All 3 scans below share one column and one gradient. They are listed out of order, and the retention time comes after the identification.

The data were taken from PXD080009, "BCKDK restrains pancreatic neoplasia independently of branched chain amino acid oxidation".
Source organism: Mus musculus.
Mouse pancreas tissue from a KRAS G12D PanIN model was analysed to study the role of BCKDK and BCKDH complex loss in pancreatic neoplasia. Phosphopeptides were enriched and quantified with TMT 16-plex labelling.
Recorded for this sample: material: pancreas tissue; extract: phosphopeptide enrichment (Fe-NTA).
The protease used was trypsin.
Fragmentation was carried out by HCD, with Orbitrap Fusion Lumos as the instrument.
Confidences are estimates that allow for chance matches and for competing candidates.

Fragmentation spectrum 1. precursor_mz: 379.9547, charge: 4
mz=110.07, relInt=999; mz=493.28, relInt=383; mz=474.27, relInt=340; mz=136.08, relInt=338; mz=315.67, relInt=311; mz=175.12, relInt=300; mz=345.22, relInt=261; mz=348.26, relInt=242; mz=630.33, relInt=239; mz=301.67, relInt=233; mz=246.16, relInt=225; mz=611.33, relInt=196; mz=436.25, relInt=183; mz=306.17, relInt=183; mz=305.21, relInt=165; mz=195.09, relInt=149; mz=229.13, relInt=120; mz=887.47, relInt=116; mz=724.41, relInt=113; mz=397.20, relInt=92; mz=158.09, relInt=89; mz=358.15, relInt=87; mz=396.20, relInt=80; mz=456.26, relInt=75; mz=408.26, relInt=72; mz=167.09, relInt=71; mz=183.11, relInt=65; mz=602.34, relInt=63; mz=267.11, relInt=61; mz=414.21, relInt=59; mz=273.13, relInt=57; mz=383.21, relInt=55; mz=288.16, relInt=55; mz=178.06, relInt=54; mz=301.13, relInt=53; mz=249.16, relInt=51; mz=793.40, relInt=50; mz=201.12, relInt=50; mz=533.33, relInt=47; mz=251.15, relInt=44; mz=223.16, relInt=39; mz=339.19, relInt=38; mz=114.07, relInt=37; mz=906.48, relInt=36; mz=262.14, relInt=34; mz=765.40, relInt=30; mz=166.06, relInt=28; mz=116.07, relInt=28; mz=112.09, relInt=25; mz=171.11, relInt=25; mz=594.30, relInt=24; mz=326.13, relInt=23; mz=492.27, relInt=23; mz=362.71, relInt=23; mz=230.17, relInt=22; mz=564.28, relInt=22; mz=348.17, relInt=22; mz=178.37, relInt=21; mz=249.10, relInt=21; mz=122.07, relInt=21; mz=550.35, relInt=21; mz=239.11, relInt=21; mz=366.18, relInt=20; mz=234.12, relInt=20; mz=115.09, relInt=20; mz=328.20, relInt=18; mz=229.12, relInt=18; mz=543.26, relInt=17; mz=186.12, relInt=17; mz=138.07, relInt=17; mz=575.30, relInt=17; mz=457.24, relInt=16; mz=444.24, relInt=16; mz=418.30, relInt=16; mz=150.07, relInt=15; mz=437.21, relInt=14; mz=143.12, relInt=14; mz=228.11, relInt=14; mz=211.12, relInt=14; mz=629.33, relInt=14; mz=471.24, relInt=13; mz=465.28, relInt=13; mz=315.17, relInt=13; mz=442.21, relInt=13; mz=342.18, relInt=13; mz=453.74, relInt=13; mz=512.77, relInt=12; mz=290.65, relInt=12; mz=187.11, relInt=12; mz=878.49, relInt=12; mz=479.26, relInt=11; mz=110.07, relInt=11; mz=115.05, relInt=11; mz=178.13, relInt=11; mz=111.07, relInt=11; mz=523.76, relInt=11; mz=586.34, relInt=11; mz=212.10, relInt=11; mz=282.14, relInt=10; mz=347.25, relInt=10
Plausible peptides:
* [TMTpro]-MGHYLHEVAR (prob. 0.99)
Fragment matches: H immonium = 110.07, R-NH3 immonium = 112.09, Y immonium = 136.08, int VA-CO = 143.12, y1-NH3 = 158.09, int GH-CO = 167.09, int VA = 171.11, y1 = 175.12, int GH = 195.09, int EV-CO = 201.12, int LH-CO = 223.16, int EV = 229.12, y2-NH3 = 229.13, int HE-CO = 239.11, y2 = 246.16, int HE-H2O = 249.10, int LH = 251.15, int HE = 267.11, int HY-CO = 273.13, int HY = 301.13, tag ion = 305.21, y5 2+ = 306.17, b3 2+ = 315.67, y3-NH3 = 328.20, y8 3+ = 342.18, y3 = 345.22, int HEV-H2O = 348.17, int GHY = 358.15, y6 2+ = 362.71, int HEV = 366.18, b4 2+ = 397.20, a1 = 408.26, int HYL = 414.21, b1 = 436.25, int HEVA = 437.21, y7 2+ = 444.24, b5 2+ = 453.74, y4-H2O = 456.26, y4-NH3 = 457.24, a2 = 465.28, int GHYL = 471.24, y4 = 474.27, int LHEV = 479.26, b2 = 493.28, y8 2+ = 512.77, int YLHE = 543.26, y5-NH3 = 594.30, a3 = 602.34, y5 = 611.33, b3 = 630.33, y6 = 724.41, a4 = 765.40, b4 = 793.40, a5 = 878.49, y7 = 887.47, b5 = 906.48
Recorded at 70.4 min

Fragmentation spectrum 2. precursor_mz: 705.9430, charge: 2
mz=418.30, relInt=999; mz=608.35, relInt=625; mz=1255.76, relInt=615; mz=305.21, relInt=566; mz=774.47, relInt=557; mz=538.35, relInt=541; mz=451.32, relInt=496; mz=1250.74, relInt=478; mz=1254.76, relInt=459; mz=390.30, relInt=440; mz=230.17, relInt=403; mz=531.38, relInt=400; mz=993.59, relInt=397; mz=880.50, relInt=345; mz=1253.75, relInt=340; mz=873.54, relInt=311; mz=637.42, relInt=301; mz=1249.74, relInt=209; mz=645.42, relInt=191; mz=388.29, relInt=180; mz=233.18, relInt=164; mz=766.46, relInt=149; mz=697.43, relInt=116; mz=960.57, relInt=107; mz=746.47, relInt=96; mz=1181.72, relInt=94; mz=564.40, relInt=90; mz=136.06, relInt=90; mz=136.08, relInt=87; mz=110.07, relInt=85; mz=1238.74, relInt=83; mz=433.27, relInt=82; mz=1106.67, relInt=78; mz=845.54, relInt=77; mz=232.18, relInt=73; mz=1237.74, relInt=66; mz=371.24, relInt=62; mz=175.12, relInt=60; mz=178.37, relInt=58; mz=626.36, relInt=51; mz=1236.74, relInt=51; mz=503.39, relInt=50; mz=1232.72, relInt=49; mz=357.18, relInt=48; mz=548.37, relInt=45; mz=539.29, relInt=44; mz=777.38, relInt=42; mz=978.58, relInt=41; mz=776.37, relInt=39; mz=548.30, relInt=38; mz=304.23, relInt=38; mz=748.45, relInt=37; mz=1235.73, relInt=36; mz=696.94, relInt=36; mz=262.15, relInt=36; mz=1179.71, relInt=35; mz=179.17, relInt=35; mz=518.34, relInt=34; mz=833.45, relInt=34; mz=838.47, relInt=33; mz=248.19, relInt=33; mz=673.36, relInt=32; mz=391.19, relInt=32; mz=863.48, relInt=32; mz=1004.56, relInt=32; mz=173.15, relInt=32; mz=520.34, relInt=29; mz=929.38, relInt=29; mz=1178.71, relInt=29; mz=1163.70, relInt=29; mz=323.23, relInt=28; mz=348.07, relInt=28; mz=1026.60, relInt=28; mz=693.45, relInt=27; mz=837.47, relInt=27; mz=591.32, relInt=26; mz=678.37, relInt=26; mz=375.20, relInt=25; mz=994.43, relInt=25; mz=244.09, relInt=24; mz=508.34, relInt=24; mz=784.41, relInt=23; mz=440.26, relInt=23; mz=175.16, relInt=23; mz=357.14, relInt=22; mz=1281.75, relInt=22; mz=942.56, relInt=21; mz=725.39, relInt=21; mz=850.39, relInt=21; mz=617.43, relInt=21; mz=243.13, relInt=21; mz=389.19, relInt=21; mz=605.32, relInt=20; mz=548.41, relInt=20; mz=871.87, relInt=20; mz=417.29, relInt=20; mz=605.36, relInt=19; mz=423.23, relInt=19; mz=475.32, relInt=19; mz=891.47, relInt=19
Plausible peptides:
* [TMTpro]-IINEVSK[TMTpro] (prob. 0.99)
Fragment matches: int NE = 244.09, tag ion = 305.21, int INE = 357.18, a1 = 390.30, b1 = 418.30, y1 = 451.32, a2 = 503.39, y2-H2O = 520.34, b2 = 531.38, y2 = 538.35, a3 = 617.43, y3 = 637.42, b3 = 645.42, parent-H2O 2+ = 696.94, parent-NH3 2+ = 697.43, a4 = 746.47, y4-H2O = 748.45, y4 = 766.46, b4 = 774.47, a5 = 845.54, y5-NH3 = 863.48, b5 = 873.54, y5 = 880.50, b6-H2O = 942.56, b6 = 960.57, y6 = 993.59
Recorded at 86.3 min

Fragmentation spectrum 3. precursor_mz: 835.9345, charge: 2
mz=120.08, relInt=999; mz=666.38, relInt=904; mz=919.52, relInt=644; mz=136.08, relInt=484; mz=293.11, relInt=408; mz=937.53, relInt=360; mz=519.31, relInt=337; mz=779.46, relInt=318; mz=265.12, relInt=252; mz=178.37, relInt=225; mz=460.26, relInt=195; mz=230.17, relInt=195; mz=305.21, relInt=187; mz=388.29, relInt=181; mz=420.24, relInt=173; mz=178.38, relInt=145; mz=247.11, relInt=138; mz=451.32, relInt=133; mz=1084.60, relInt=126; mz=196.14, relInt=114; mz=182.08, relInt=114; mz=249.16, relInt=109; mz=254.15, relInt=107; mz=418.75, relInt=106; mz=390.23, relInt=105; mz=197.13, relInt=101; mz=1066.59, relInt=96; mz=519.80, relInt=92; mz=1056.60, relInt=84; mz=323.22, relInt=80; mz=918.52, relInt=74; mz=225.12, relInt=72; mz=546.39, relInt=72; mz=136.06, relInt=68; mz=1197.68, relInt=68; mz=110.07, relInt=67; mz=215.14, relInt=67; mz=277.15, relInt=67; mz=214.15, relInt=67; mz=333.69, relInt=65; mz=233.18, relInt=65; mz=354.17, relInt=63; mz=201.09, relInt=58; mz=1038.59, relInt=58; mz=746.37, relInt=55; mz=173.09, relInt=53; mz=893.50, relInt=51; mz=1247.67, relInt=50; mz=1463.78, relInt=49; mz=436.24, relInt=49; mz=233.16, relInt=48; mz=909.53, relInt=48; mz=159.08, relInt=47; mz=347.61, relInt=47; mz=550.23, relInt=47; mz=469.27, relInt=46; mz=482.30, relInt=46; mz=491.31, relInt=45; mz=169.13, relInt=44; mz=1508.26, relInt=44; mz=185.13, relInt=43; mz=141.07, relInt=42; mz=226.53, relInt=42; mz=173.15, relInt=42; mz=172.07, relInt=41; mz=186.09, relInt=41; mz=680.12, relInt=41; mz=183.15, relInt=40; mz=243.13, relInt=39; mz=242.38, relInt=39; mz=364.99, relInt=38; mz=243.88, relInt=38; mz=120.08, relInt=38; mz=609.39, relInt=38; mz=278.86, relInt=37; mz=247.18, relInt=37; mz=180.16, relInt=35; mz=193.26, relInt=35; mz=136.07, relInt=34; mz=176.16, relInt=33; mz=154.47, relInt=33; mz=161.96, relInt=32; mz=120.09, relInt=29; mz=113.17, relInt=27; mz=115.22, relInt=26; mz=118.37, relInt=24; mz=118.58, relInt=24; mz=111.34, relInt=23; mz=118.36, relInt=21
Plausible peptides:
* [TMTpro]-DVFLGTFLYEY (prob. 0.99)
Fragment matches: F immonium = 120.08, Y immonium = 136.08, int GT-H2O = 141.07, int GT = 159.08, y1 = 182.08, int LY-CO = 249.16, int LY = 277.15, y2-H2O = 293.11, tag ion = 305.21, b1 = 420.24, a2 = 491.31, b2 = 519.31, b3 = 666.38, b4 = 779.46, a6 = 909.53, b6-H2O = 919.52, b6 = 937.53, a7 = 1056.60, b7-H2O = 1066.59, b7 = 1084.60, b8 = 1197.68
Recorded at 185.5 min